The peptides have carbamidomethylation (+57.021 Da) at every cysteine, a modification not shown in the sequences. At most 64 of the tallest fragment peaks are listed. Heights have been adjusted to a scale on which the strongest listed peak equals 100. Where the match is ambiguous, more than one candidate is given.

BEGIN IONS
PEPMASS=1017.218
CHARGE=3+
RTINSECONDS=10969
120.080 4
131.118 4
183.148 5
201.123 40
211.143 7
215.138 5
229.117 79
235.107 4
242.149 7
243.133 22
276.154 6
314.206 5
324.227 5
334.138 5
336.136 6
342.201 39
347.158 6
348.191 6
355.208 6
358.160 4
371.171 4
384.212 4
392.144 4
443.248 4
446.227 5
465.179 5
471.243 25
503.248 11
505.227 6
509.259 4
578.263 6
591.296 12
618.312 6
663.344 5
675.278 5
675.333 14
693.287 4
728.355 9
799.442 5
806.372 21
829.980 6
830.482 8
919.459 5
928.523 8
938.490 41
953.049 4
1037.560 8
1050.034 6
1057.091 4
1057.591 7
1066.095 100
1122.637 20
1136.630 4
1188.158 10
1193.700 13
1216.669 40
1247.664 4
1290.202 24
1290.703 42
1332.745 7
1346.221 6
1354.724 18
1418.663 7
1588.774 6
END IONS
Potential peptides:
1. DLIEFGMIPEFVGRLPVVVPLHSLDEK [99%]
Modifications: none | Elemental formula: C142H225N33O39S | Protein match: ATP-dependent clpX-like chaperone, mitochondrial (CLPX, O76031) | Residues: 486-512 | Organism: Homo sapiens | Neutral mass: 3048.632 Da | Order taken from the database: D1-L2, P9-E10, F11-V12, G13-L15, P16-V17, P20-L21, S23-D25, E26-K27
Assignments:
- 1066.095: y19++
- 229.117: b2
- 1290.703: y23++ isotope
- 938.490: y8
- 201.123: a2
- 1216.669: y22++
- 342.201: b3
- 471.243: b4
- 1290.202: y23++
- 243.133: int. IE
- 806.372: b7
- 1122.637: y20++
- 1354.724: y24++
- 675.333: b6
- 591.296: y5
- 1188.158: y21++
- 728.355: y6
- 830.482: y15++ isotope
- 1037.560: y9
- 1057.591: y19-NH3++
- 211.143: int. IP
- 1332.745: y12
- 276.154: y2
- 1346.221: y24-NH3++
- 829.980: y15++
- 336.136: int. FGM
- 618.312: b5
- 919.459: b8
- 663.344: int. PLHSLD
- 183.148: int. IP-CO
- 465.179: int. EFGM
- 215.138: int. IE-CO
- 334.138: int. EFG
- 314.206: a3
- 953.049: y17++
- 1136.630: y10
- 1057.091: y19-H2O++
- 443.248: a4
- 120.080: imm(F)
- 358.160: int. LDE

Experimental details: The sample is from Homo sapiens. Experimental condition: method: strong cation exchange fractionation; extract: strong cation exchange peptide fraction; fraction: SCX fraction X. The peptides come from proteins digested with trypsin. Fragmentation method: HCD.